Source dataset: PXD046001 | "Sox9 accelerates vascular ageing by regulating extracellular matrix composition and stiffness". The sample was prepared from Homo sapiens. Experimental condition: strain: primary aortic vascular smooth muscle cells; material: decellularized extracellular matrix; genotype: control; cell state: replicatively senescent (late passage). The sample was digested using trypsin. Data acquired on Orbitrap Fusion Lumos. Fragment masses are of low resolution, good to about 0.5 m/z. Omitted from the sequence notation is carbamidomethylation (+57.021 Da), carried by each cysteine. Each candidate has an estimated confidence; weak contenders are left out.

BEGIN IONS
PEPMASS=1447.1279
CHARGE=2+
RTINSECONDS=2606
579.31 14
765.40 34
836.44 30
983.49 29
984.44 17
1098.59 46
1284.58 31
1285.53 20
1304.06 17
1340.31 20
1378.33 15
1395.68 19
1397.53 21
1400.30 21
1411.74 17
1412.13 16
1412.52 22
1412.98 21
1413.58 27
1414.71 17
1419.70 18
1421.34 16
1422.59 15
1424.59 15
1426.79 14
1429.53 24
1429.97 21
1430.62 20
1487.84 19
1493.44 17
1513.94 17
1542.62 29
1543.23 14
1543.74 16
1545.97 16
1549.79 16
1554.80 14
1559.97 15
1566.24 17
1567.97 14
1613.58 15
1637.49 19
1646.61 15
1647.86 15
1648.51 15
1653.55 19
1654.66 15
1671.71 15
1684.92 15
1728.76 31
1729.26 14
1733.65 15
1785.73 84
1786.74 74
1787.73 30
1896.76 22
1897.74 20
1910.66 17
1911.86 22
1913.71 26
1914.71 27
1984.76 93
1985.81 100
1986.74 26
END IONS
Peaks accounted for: y4 (579.31), y5 +W (765.40), y6 +A (836.44), y7 +F (983.49), y8 +D (1098.59), y9 +W (1284.58), y10 +E (1413.58), y11 +E (1542.62), y12 +E (1671.71), y13 +G (1728.76), y14 +G (1785.73), y15 +Q (1913.71), y16 +A (1984.76), b17 (1910.66), y15-17 (1896.76), y7 M+1 (984.44), y9 M+1 (1285.53), y10 M+1 (1414.71), y14 M+1 (1786.74), y15-17 M+1 (1897.74), b17 M+1 (1911.86), y15 M+1 (1914.71), y16 M+1 (1985.81)
Call: STVYCNAIAQGGEEEWDFAWEQFR, probability 99%
Mods: only the fixed ones
Molecular formula: C129H177N33O42S
Precursor error: -1.3 ppm
Intensity explained: 53%
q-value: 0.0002
From protein: Aminopeptidase N (ANPEP, P15144)
Protein positions: 794-817
Precursor neutral mass: 2892.241 Da
Order not fixed by the main ion series: S1-I8, E21-R24